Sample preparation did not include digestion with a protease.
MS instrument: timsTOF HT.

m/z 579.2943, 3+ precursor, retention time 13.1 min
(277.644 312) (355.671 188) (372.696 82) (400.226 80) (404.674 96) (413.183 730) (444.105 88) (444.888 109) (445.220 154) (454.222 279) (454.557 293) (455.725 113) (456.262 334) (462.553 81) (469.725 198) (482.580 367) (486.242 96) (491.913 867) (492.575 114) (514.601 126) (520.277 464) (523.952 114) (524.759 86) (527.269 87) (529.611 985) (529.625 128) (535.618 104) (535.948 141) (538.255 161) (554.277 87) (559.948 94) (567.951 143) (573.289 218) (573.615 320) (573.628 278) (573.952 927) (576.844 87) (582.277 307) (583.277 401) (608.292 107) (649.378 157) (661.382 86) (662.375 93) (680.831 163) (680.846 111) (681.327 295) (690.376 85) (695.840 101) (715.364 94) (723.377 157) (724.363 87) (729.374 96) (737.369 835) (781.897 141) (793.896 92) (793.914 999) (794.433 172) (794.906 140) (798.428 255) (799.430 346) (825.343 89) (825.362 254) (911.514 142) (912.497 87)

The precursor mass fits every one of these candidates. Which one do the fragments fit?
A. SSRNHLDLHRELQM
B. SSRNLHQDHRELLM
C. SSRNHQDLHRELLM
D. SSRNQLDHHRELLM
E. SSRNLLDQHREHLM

Result: C, SSRNHQDLHRELLM.

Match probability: 0.99
What each peak is:
355.671  b6++
404.674  b7-NH3++
413.183  b7++
445.220  b4
456.262  y7++
469.725  b8++
538.255  b9++
554.277  a5
573.289  p-H2O+++
573.615  p-NH3+++
573.628  p-H2O+++ isotope
582.277  b5
680.831  b11++
737.369  b12++
793.914  b13++
798.428  y6
825.362  b7
911.514  y7